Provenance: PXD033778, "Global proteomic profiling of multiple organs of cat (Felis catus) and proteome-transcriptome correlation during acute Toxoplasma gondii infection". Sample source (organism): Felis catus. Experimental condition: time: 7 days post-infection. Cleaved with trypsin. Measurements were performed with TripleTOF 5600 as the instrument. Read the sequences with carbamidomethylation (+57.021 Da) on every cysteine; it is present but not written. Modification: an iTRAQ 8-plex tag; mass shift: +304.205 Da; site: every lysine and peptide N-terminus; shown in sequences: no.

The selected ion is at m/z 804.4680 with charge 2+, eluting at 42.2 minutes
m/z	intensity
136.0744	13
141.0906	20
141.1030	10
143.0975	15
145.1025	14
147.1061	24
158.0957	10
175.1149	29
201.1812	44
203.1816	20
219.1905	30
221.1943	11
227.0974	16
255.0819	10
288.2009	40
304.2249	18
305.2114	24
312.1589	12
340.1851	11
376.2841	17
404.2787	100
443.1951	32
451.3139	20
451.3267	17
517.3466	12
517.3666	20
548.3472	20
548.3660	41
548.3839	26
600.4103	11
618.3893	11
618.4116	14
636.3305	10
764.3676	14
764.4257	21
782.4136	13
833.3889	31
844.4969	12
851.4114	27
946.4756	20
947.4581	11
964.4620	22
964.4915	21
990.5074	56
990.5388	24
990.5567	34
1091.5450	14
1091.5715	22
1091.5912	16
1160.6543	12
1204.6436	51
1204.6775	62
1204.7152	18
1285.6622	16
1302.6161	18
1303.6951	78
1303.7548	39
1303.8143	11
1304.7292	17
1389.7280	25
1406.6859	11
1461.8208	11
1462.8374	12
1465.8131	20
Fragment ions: 175.1149 = y_1, 288.2009 = y_2, 764.4257 = y_6, 990.5388 = y_8, 1091.5715 = y_9, 1204.6436 = y_10, 404.2787 = b_1, 517.3666 = b_2, 618.4116 = b_3, 844.4969 = b_5, 600.4103 = b_3-H2O, 376.2841 = a_1, 340.1851 = internal-PEL, 136.0744 = immonium Y, 305.2114 = tag ion
Leading candidate: VLTPELYAELR - near certain, 99%
Modified residues: only the fixed ones; Formula: C67[13C]7H122N17[15N]O21; Calculated mass: 1606.9237 Da; Error: -1.4 ppm; Matched intensity: 28%; Bond coverage: 6 of 10; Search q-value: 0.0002; Source protein: Creatine kinase B-type (CKB, A0ABI7XBY7); Location: 116-126; Protein's organism: Felis catus; Neutral mass: 1606.921 Da; Order taken from the database: P4-E5, L6-E9